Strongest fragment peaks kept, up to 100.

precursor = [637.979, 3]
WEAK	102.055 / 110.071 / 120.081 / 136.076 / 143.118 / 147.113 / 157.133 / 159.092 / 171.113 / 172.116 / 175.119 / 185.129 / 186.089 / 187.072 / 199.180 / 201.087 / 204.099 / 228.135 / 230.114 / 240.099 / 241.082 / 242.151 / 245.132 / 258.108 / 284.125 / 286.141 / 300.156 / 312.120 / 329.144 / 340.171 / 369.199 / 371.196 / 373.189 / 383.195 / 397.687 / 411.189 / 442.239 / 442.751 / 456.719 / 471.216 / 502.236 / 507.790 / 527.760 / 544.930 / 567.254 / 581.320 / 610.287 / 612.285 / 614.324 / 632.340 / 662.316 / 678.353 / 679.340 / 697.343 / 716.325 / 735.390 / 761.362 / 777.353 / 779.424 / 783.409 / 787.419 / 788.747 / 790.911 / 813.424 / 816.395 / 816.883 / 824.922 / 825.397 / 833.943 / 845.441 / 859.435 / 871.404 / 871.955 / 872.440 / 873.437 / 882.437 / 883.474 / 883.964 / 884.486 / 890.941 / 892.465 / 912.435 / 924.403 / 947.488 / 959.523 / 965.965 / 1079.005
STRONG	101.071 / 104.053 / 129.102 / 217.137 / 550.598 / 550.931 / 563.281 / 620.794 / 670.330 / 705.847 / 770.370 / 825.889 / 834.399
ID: MLQEAVDALFDN[Ammonia-loss]GRHGR [70%]; or anything else [30%]
Labelled peaks: 175.119 y1 | 369.199 y3 | 679.340 y6 | 340.171 y6++ | 397.687 y7++ | 471.216 y8++ | 527.760 y9++ | 563.281 y10++ | 620.794 y11++ | 670.330 y12++ | 705.847 y13++ | 770.370 y14++ | 834.399 y15++ | 890.941 y16++ | 245.132 b2 | 373.189 b3 | 502.236 b4 | 662.316 y6-NH3 | 924.403 y8-NH3 | 612.285 y11-NH3++ | 761.362 y14-H2O++ | 825.397 y15-H2O++ | 825.889 y15-NH3++ | 217.137 a2 | 143.118 AV-CO internal | 157.133 AL-CO internal | 171.113 AV internal | 185.129 AL internal | 187.072 DA internal | 201.087 EA internal | 230.114 QE-CO internal | 240.099 QE-H2O internal | 242.151 LQ internal | 258.108 QE internal | 286.141 AVD internal | 300.156 EAV internal | 329.144 QEA internal | 371.196 LQE internal | 101.071 Q immonium | 102.055 E immonium | 104.053 M immonium | 110.071 H immonium | 120.081 F immonium

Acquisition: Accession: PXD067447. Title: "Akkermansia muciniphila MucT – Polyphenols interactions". The sample material stems from Akkermansia muciniphila ATCC BAA-835. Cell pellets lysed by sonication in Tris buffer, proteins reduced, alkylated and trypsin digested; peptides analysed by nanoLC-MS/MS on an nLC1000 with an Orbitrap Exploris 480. Experimental condition: strain: MucT (ATCC BAA-835); material: cells; medium: basal medium; treatment: vehicle control; time: 12 h. Digestion was done with trypsin. For these measurements the instrument was Orbitrap Exploris 480 and fragmentation was done by HCD.